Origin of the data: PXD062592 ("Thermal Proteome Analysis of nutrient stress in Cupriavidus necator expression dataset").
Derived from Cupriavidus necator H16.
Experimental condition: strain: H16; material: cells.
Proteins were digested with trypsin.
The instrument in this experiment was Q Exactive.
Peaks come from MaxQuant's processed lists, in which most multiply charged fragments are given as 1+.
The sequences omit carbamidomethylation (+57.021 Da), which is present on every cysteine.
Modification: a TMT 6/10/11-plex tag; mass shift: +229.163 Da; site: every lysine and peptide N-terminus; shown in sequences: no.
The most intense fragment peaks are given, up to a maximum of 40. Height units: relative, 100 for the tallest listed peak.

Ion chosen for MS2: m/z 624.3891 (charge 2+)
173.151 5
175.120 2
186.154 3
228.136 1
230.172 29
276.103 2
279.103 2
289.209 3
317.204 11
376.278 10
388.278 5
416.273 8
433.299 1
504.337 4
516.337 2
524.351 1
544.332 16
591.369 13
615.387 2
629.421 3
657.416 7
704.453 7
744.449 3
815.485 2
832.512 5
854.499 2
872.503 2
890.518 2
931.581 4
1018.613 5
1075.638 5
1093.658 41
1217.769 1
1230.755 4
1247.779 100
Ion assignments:
230.17  cleaved tag
289.21  a1
317.20  b1
376.28  y1
388.28  a2
416.27  b2
504.34  y2
516.34  a3
544.33  b3
591.37  y3
615.39  prec-H2O(2+)
629.42  a4
657.42  b4
704.45  y4
744.45  b5
815.49  y5-NH3
832.51  y5
854.50  b6-H2O
872.50  b6
931.58  y6
1247.78  prec
Potential peptides:
1) SVQISQK: 0.99
Modifications: only the fixed ones
Mass error: -1.1 ppm
Share of listed intensity explained: 76%
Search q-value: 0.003
Species: Cupriavidus necator
Termini: one end was not made by the enzyme